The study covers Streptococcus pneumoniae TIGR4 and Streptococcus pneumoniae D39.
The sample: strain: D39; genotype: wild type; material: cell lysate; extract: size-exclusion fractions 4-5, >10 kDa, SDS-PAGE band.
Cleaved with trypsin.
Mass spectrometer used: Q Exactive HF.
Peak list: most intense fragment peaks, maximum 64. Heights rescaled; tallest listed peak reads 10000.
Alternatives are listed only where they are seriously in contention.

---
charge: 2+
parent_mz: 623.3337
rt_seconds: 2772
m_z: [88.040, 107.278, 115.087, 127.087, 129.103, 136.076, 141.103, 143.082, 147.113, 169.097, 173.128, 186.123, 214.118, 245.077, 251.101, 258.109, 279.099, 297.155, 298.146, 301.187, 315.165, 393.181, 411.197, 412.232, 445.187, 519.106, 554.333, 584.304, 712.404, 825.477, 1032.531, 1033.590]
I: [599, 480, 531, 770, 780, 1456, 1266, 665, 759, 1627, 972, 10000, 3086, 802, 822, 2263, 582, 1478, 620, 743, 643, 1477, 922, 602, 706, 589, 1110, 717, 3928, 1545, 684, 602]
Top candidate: AADYISAPRPGK
Chance of being right: 99%
Runners-up: none found
Theoretical neutral mass: 1244.6513 Da
Error: +1.2 ppm
Share of listed intensity explained: 53%
Backbone bonds with an ion: 6 of 11
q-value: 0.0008
Taxon: Streptococcus pneumoniae
Stretches of unproven order: Y4-I5, S6-A7, P8-R9, P10-G11
Assigned peaks: y1 = 147.113; y3 = 301.187; y5 = 554.333; y7 = 712.404; b2 = 143.082; b3 = 258.109; y1-H2O = 129.103; y2-H2O = 186.123; a2 = 115.087; int. SAPR = 412.232; Imm-D = 88.040; Imm-Y = 136.076